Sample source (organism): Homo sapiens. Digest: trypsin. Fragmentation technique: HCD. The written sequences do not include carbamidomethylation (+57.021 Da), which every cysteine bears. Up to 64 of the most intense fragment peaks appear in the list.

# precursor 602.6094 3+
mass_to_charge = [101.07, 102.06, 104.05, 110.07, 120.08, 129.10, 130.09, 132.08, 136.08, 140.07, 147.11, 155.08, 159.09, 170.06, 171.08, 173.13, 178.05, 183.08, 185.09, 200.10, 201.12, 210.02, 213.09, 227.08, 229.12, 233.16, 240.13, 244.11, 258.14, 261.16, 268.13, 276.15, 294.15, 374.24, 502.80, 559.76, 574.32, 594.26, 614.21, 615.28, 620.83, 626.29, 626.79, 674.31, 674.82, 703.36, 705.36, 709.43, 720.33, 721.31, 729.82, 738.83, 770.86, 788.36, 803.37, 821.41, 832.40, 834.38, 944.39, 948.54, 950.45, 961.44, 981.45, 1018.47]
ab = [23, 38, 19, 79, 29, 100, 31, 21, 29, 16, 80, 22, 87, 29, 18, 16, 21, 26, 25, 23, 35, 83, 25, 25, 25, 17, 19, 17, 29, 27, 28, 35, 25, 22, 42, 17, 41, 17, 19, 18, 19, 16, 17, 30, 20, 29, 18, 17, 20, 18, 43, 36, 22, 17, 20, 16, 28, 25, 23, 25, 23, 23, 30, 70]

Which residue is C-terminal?
Lysine, written K.

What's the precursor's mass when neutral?
1804.806 Da, the result of (m/z minus 1.00728) times 3.

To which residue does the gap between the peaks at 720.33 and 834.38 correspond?
Observed 114.05, residue mass 114.04, matched to asparagine (N).

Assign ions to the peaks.
- Q immonium, 101.07
- a1, 102.06
- H immonium, 110.07
- F immonium, 120.08
- y1-H2O, 129.10
- y1-NH3, 130.09
- y1, 147.11
- b2-H2O, 213.09
- y2-H2O, 258.14
- y2, 276.15
- y9²⁺, 559.76
- y10-NH3²⁺, 615.28
- y11²⁺, 674.31
- y6, 720.33
- y12-H2O²⁺, 729.82
- y12²⁺, 738.83
- y13²⁺, 788.36
- y7, 834.38
- y8, 981.45

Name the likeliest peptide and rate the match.
ETVETQHFNSIEDEK
Estimated probability: 99%
Probable second peptide in the scan: WGEEEAELNK/2 at m/z 602.78, with b2 244.11, y2 261.16, y3 374.24, y5 574.32, y6 703.36, y7 832.40, y8 961.44